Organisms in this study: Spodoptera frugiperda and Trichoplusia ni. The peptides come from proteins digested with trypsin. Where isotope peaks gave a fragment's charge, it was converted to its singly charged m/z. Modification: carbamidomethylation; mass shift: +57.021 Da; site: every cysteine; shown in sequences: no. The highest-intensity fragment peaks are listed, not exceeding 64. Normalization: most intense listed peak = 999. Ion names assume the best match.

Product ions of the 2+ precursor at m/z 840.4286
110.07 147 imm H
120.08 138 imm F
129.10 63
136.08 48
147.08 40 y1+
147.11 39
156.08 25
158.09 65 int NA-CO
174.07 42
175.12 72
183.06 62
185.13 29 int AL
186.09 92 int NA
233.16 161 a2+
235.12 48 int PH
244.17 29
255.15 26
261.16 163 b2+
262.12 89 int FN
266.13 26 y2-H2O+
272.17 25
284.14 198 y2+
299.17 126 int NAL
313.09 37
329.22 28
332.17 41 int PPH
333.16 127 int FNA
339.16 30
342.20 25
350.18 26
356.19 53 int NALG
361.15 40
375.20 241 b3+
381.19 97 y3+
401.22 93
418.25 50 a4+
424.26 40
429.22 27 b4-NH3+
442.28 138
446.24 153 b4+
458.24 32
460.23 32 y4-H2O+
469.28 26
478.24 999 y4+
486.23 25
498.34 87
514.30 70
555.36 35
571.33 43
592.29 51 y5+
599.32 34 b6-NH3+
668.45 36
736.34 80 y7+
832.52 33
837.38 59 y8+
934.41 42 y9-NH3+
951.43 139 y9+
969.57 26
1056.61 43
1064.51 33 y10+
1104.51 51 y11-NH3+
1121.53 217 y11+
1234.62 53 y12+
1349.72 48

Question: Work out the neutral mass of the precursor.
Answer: The expression (m/z − 1.00728) × 2 evaluates to 1678.843 Da.

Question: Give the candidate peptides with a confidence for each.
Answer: LFNALGINTGSNPPHQ
Assignment confidence: 99%

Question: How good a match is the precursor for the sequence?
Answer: Calculated m/z: 840.4286; error: 0.0 ppm.